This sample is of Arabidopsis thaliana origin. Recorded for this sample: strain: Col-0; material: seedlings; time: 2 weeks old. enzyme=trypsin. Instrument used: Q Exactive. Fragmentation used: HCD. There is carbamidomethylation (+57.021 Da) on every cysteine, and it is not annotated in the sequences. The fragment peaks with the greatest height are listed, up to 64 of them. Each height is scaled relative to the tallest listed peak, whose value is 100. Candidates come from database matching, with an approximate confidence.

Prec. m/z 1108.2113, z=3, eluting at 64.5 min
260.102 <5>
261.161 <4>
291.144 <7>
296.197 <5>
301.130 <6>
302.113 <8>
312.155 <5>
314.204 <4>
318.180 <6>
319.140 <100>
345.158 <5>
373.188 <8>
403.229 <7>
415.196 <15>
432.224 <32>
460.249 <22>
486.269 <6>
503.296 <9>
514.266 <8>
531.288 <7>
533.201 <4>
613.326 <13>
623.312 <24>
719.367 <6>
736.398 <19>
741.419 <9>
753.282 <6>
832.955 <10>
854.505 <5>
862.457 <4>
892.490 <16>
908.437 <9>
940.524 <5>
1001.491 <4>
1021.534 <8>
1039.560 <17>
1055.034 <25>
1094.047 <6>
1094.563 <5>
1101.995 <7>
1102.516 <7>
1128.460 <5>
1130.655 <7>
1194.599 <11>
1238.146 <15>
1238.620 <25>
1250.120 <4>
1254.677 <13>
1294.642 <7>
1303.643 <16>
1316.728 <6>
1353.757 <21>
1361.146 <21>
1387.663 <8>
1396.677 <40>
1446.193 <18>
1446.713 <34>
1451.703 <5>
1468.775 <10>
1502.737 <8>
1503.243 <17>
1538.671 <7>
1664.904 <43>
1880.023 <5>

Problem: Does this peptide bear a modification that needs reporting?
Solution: No, there is none to report.

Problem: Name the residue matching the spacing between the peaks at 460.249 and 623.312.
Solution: The match is tyrosine (Y): gap 163.063, residue mass 163.063.

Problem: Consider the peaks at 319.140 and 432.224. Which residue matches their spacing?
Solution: The gap is 113.084, which matches leucine or isoleucine (L/I), residue mass 113.084.

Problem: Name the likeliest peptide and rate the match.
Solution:
1. NGFLVADMSSNFCSKPVDVSKFGVIYGGAQK [confident, 99%]

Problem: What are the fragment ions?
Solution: y4 (403.229) | y5 (460.249) | y6 (623.312) | y6(2+) (312.155) | y7 (736.398) | y9 (892.490) | y10 (1039.560) | y12 (1254.677) | y13 (1353.757) | y14 (1468.775) | y16 (1664.904) | y16(2+) (832.955) | y18 (1880.023) | y18(2+) (940.524) | y20(2+) (1094.047) | y22(2+) (1194.599) | y24(2+) (1303.643) | y25(2+) (1361.146) | y26(2+) (1396.677) | y27(2+) (1446.193) | y28(2+) (1502.737) | b3 (319.140) | b4 (432.224) | b5 (531.288) | y7-NH3 (719.367) | y24-H2O(2+) (1294.642) | y26-H2O(2+) (1387.663) | b3-H2O (301.130) | b3-NH3 (302.113) | b4-NH3 (415.196) | b5-NH3 (514.266) | b27-H2O(2+) (1451.703) | a3 (291.144) | a5 (503.296) | parent-NH3(3+) (1102.516) | FL internal (261.161) | GFL internal (318.180) | y28(2+) M+1 (1503.243)

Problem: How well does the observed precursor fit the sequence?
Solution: Error -1.2 ppm vs. calculated m/z 1108.2127.

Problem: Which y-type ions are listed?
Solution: y4, y5, y6, y7, y9, y10, y12, y13, y14, y16, y18, y20, y22, y24, y25, y26, y27 and y28.

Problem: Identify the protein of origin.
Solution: Phosphoserine aminotransferase 1, chloroplastic (PSAT1, Q96255), residues 235 to 265 (not unique: other genes encoding it, 1).

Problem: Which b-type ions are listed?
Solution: b3, b4 and b5.